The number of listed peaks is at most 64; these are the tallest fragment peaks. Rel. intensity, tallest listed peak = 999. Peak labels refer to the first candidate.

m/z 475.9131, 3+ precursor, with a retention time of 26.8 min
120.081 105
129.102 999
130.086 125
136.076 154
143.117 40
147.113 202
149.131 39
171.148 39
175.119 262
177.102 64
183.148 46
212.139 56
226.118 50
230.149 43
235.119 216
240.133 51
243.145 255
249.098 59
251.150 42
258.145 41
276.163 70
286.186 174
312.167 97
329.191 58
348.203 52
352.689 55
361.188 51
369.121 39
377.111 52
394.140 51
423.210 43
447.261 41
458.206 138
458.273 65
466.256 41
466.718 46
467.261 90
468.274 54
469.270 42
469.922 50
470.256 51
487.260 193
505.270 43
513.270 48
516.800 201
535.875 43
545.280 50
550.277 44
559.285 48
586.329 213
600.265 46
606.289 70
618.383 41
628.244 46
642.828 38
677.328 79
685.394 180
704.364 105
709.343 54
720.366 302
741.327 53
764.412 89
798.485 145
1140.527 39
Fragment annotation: y1 +R = 175.119, y3 +PG = 329.191, y5 +GT = 487.260, y6 +V = 586.329, y7 +V = 685.394, y8 +I = 798.485, y9^2+ +H = 468.274, y10^2+ +P = 516.800, b2 +KN = 243.145, b3 +C[Trioxidation] = 394.140, b5 +PH = 628.244, b6 +I = 741.327, y3-NH3 = 312.167, b2-NH3 = 226.118, b3-NH3 = 377.111, internal-VGT-H2O = 240.133, internal-VGT = 258.145, internal-PHI = 348.203
Best match: KNC[Trioxidation]PHIVVGTPGR
P(correct): 0.90
Chemical formula: C59H100N20O19S
Calculated mass: 1424.7194 Da
Precursor mass error: -1.4 ppm
Bonds covered: 9 of 12
From protein: Spliceosome RNA helicase DDX39B (DDX39B, Q13838)
Protein positions: 163-175
Measured neutral mass: 1424.717 Da
Stretches of unproven order: K1-N2, G9-T10, P11-G12

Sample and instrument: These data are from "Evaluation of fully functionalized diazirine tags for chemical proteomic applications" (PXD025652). The sample under study is from Homo sapiens. enzyme=trypsin. The instrument in this experiment was Orbitrap Fusion Lumos; ions were fragmented by HCD.